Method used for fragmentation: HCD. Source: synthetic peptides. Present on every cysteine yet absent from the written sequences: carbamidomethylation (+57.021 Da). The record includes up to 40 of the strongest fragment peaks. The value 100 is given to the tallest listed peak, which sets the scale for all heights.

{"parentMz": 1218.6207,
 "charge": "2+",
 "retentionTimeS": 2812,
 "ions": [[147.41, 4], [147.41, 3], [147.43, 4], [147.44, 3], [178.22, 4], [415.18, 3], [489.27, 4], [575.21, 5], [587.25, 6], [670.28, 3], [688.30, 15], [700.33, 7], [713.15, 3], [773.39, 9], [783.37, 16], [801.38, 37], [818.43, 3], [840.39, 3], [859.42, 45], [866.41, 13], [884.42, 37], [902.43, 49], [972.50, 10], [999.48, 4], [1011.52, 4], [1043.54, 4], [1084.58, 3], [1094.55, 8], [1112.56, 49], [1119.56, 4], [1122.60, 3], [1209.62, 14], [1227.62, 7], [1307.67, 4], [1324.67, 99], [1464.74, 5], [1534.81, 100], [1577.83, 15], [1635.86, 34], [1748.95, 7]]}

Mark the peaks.
489.27 y4+, 859.42 y8+, 972.50 y9+, 1043.54 y10+, 1227.62 y12+, 1324.67 y13+, 1534.81 y15+, 1635.86 y16+, 818.43 y16++, 1748.95 y17+, 1011.52 y19++, 1119.56 y21++, 415.18 b4+, 575.21 b5+, 688.30 b6+, 801.38 b7+, 902.43 b8+, 999.48 b9+, 1112.56 b10+, 1209.62 b11+, 1464.74 b14+, 1577.83 b15+, 670.28 b6-H2O+, 783.37 b7-H2O+, 884.42 b8-H2O+, 1094.55 b10-H2O+, 773.39 a7+, 1084.58 a10+, 587.25 int. PSECL, 700.33 int. PSECLL

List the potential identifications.
TPSECLLTPLPPSALPSADDNLK (confidence 0.85); PTSECLLTPLPPSALPSADDNLK (confidence 0.15)

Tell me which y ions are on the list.
y4, y8, y9, y10, y12, y13, y15, y16, y17, y19 and y21.

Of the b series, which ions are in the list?
b4, b5, b6, b7, b8, b9, b10, b11, b14 and b15.

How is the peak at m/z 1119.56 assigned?
The peak at m/z 1119.56 belongs to y21++, i.e. the last 21 residues (SECLLTPLPPSALPSADDNLK), charge 2+.

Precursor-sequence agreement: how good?
Theory gives m/z 1218.6200; the error is then +0.6 ppm.